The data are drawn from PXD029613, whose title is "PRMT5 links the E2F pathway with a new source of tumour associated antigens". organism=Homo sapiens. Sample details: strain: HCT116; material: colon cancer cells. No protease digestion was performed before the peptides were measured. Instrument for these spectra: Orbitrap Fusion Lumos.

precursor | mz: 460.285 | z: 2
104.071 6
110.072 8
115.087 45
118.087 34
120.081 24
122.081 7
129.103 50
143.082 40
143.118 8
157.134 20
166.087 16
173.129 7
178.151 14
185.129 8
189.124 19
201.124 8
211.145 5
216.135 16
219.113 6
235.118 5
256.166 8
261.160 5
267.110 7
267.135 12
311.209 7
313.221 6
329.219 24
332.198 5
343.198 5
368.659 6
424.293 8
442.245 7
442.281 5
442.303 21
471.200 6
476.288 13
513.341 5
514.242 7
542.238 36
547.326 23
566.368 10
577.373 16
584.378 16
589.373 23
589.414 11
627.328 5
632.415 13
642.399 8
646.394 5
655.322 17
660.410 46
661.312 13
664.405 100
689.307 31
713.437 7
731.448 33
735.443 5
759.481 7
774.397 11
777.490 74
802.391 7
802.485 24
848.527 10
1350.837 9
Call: AALSKIFAV [99%]
Modified residues: none
Elemental formula: C44H74N10O11
Explained intensity: 58%
Bond coverage: 7 of 8
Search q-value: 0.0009
Observed mass: 918.555 Da
What each peak is: y1 118.087; y2 189.124; y5 577.373; y6 664.405; y7 777.490; y8 848.527; b2 143.082; b3 256.166; b4 343.198; b6 584.378; b7 731.448; b8 802.485; y6-18 646.394; y7-18 759.481; b6-18 566.368; b7-18 713.437; a2 115.087; int. AL-28 157.134; int. LS-28 173.129; int. AL 185.129; int. LS 201.124; int. SK 216.135; int. FA 219.113; int. IF 261.160; int. LSK-18 311.209; int. LSK 329.219; int. IFA 332.198; int. LSKI 442.303; int. SKIF 476.288; Imm-F 120.081